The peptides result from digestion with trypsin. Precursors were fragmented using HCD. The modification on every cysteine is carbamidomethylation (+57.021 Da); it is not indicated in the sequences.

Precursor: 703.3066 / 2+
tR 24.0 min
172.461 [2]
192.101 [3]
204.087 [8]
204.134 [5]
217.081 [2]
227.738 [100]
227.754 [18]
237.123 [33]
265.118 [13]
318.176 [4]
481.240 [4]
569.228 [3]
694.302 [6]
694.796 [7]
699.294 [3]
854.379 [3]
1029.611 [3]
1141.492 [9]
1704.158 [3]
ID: TYTDAMQNYNGK
How sure: 90%
Alternatives: none close
Chemical formula: C59H88N16O22S; Precursor neutral mass: 1404.599 Da; Residues the ladder does not order: T1-Y2, T3-A5, M6-N8, G11-K12
Peak annotations: a2 (237.123), b2 (265.118), y10 (1141.492), precursor-NH3(2+) (694.796), precursor-H2O(2+) (694.302), y2 (204.134), y4 (481.240), y3 (318.176), y7 (854.379)